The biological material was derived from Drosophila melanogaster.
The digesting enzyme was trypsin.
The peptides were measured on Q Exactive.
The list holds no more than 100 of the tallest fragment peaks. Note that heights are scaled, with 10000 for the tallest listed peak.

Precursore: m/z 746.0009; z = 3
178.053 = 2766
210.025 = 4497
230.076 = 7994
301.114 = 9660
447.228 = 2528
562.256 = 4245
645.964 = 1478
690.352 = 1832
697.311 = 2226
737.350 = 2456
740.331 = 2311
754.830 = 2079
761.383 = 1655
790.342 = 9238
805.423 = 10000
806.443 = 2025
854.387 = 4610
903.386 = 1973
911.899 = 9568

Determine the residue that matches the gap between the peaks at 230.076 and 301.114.
Subtraction gives 71.038, which matches the residue mass of alanine (A) (71.037).

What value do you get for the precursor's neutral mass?
With 1.00728 as the proton mass, (m/z − 1.00728) × 3 = 2234.981 Da.

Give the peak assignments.
230.076 → b2
301.114 → b3
447.228 → y4
562.256 → y5
645.964 → y17(3+)
690.352 → y6
697.311 → y12(2+)
740.331 → precursor-17(3+)
754.830 → y13(2+)
761.383 → y7
790.342 → y14(2+)
854.387 → y15(2+)
903.386 → y16-17(2+)
911.899 → y16(2+)

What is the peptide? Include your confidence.
DNAIDKADTC(cam)ENQAKDANSR, very strong